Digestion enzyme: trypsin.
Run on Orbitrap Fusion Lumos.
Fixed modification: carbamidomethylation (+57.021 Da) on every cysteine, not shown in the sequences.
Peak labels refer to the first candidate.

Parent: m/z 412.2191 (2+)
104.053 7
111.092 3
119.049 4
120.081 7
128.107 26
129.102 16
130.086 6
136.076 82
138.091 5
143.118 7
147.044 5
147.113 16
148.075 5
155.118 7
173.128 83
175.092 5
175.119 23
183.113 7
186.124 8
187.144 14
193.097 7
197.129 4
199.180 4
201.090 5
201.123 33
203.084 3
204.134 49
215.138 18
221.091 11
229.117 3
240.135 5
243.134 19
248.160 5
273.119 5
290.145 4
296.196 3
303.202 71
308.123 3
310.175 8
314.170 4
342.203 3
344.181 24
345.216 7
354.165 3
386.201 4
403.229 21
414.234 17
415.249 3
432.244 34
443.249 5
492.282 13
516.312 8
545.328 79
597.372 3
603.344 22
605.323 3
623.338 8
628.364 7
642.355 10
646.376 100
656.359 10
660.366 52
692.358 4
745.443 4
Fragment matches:
| m/z | ion |
|---|---|
| 136.076 | imm Y |
| 175.119 | y1 |
| 193.097 | a2 |
| 221.091 | b2 |
| 273.119 | y2-NH3 |
| 290.145 | y2 |
| 308.123 | b3 |
| 342.203 | int(IID) |
| 386.201 | y3-NH3 |
| 403.229 | y3 |
| 516.312 | y4 |
| 603.344 | y5 |
| 642.355 | y6-H2O |
| 660.366 | y6 |
Sequence: YGSIIDR - 0.99
PTMs: none | Chemical formula: C36H58N10O12 | Precursor error: +0.1 ppm | Neutral mass: 822.424 Da | Order not fixed by the main ion series: none